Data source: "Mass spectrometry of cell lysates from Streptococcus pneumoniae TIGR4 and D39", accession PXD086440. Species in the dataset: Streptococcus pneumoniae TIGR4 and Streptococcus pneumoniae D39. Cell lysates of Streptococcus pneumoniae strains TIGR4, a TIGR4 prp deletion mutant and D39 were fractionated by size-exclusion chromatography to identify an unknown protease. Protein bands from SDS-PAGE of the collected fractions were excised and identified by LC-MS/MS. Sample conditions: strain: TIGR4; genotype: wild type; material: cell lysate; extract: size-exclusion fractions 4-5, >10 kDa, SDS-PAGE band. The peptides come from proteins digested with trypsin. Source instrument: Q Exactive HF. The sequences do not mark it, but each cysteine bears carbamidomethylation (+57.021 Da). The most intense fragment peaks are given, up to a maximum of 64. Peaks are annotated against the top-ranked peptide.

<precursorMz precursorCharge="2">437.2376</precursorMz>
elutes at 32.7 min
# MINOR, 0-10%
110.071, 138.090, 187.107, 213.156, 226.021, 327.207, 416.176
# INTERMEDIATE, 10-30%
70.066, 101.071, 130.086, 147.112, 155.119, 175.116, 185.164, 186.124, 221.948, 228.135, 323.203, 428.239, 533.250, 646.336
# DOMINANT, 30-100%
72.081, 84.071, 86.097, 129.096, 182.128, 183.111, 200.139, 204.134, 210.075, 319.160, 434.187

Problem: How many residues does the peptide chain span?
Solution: The peptide has 8 residues.

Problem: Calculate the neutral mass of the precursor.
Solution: With 1.00728 as the proton mass, (m/z − 1.00728) × 2 = 872.461 Da.

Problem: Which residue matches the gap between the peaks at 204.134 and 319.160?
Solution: Peak-to-peak difference 115.026; matches aspartate (D), residue mass 115.027.

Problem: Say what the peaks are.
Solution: 147.112 [y1], 204.134 [y2], 319.160 [y3], 434.187 [y4], 533.250 [y5], 646.336 [y6], 228.135 [b2], 130.086 [y1-NH3], 186.124 [y2-H2O], 187.107 [y2-NH3], 416.176 [y4-H2O], 323.203 [b3-H2O], 101.071 [a1], 200.139 [a2], 428.239 [parent-H2O^2+], 72.081 [imm V], 86.097 [imm L/I]

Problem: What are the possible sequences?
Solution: QVLVDDGK
Confidence: high, 99%

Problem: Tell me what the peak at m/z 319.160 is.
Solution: m/z 319.160 is y3: the last 3 residues (DGK), charge 1+.